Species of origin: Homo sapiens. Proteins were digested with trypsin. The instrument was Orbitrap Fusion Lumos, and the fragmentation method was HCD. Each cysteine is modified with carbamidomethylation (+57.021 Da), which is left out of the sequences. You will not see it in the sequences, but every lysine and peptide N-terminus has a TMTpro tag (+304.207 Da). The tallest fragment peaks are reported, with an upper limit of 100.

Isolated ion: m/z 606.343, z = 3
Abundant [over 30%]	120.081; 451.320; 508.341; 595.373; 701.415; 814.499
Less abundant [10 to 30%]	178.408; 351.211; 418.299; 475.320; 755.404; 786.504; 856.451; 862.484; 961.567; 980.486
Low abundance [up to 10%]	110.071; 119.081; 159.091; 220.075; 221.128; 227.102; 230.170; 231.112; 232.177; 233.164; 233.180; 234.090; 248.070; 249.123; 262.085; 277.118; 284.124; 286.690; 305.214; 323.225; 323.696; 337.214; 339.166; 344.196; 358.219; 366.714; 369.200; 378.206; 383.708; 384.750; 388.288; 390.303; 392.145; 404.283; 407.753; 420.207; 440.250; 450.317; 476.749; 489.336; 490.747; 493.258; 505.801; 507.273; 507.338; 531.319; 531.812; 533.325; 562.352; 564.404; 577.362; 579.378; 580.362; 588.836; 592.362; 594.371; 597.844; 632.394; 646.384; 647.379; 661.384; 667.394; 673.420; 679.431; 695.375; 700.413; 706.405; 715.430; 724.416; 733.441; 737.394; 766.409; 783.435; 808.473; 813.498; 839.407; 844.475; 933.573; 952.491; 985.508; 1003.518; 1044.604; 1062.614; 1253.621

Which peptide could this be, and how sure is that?
IGPELFTCSGK
Confidence in the match: 99%

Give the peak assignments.
  120.081 imm. F
  220.075 int CS-CO
  221.128 int FT-CO
  227.102 int PE
  231.112 int FT-H2O
  234.090 int TC-CO
  248.070 int CS
  249.123 int FT
  262.085 int TC
  284.124 int GPE
  305.214 intact tag
  369.200 y(4)-H2O++
  378.206 y(4)++
  390.303 a(1)
  418.299 b(1)
  451.320 y(1)
  475.320 b(2)
  493.258 y(6)-H2O++
  508.341 y(2)
  577.362 y(3)-H2O
  595.373 y(3)
  673.420 a(4)
  701.415 b(4)
  737.394 y(4)-H2O
  755.404 y(4)
  786.504 a(5)
  814.499 b(5)
  856.451 y(5)
  933.573 a(6)
  961.567 b(6)
  985.508 y(6)-H2O
  1003.518 y(6)
  1044.604 b(7)-H2O
  1062.614 b(7)

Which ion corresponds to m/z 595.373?
The ion at m/z 595.373 is y(3), corresponding to the last 3 residues (SGK), charge 1+.

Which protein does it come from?
DNA topoisomerase 3-beta-1 (TOP3B, O95985), residues 435 to 445.

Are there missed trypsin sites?
No.